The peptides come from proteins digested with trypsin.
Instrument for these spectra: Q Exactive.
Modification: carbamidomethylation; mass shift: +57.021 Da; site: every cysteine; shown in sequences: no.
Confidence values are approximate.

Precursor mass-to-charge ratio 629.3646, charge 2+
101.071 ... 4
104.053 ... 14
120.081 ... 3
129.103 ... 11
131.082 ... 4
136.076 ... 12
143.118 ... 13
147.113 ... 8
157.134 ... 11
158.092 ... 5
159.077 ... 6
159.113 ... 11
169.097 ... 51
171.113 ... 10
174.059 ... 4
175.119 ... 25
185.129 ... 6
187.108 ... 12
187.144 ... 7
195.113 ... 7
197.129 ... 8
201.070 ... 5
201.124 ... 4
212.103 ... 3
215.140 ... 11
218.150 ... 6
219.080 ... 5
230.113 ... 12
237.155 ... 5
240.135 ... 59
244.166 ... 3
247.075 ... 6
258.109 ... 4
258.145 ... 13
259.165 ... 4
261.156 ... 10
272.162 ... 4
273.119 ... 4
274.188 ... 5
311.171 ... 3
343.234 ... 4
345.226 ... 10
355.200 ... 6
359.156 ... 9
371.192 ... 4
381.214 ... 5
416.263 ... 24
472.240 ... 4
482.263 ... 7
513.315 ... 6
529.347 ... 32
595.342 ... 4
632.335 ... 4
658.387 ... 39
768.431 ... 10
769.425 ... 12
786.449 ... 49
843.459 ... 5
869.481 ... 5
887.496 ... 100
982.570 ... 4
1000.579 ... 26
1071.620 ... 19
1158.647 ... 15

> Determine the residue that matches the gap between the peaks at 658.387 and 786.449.
Here the gap is 128.062, a match for glutamine (Q) with its residue mass of 128.059.

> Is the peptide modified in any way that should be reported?
No reportable modification.

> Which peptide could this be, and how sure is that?
VSALTQEIAAVR (99%)

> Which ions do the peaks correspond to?
101.071 imm(Q), 131.082 int(SA-CO), 143.118 int(AV-CO), 157.134 int(AL-CO), 158.092 y1-NH3+, 159.077 int(SA), 159.113 a2+, 169.097 b2-H2O+, 171.113 int(AV), 175.119 y1+, 185.129 int(AL), 187.108 b2+, 187.144 int(LT-CO), 197.129 int(LT-H2O), 212.103 int(TQ-H2O), 215.140 int(LT), 230.113 int(TQ), 240.135 b3-H2O+, 258.109 int(QE), 258.145 b3+, 272.162 int(SAL), 274.188 y2+, 345.226 y3+, 359.156 int(TQE), 371.192 int(QEI), 416.263 y4+, 472.240 int(LTQE), 529.347 y5+, 658.387 y6+, 768.431 y7-H2O+, 769.425 y7-NH3+, 786.449 y7+, 869.481 y8-H2O+, 887.496 y8+, 982.570 y9-H2O+, 1000.579 y9+, 1071.620 y10+, 1158.647 y11+

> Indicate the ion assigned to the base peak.
The signal at m/z 887.496 corresponds to y8+, namely the last 8 residues (TQEIAAVR), charge 1+.

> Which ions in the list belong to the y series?
y1, y2, y3, y4, y5, y6, y7, y8, y9, y10 and y11.